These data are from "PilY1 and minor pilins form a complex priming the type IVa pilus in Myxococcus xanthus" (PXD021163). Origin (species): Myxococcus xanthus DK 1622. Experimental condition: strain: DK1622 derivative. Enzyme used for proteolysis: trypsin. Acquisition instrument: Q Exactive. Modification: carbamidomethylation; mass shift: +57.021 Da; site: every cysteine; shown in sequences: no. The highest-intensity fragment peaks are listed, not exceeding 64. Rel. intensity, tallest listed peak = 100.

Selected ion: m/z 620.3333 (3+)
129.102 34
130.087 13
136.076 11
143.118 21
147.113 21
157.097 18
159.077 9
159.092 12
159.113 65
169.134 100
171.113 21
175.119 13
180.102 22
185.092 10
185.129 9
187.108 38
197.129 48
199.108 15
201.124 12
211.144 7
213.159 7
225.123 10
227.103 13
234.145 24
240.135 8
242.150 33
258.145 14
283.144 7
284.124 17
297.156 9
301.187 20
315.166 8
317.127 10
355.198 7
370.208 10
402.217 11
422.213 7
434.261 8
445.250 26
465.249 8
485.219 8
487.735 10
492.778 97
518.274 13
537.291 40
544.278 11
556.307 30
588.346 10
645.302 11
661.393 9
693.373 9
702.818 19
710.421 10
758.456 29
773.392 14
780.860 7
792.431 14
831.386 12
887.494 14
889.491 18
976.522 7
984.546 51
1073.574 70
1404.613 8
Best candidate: SVAGMGIAVPSPVHPSAPGK
Probability correct: 99%
PTMs: none | Chemical formula: C82H135N23O24S | Monoisotopic mass: 1857.9771 Da | Explained intensity: 40% | Protein: Transcriptional regulator, ROK family (MXAN_6549, Q1CY52) | Precursor neutral mass: 1857.978 Da | Order not shown by the fragments: S1-V2, M5-V9, P15-A17, P18-G19
Assigned peaks: 147.11 [y1]; 301.19 [y3]; 556.31 [y6]; 693.37 [y7]; 792.43 [y8]; 889.49 [y9]; 445.25 [y9++]; 976.52 [y10]; 1073.57 [y11]; 537.29 [y11++]; 187.11 [b2]; 258.15 [b3]; 315.17 [b4]; 129.10 [y1-H2O]; 130.09 [y1-NH3]; 355.20 [y4-NH3]; 240.14 [b3-H2O]; 297.16 [b4-H2O]; 485.22 [b6-H2O]; 159.11 [a2]; 242.15 [int GIA]; 317.13 [int AGMG]; 518.27 [int PSPVH]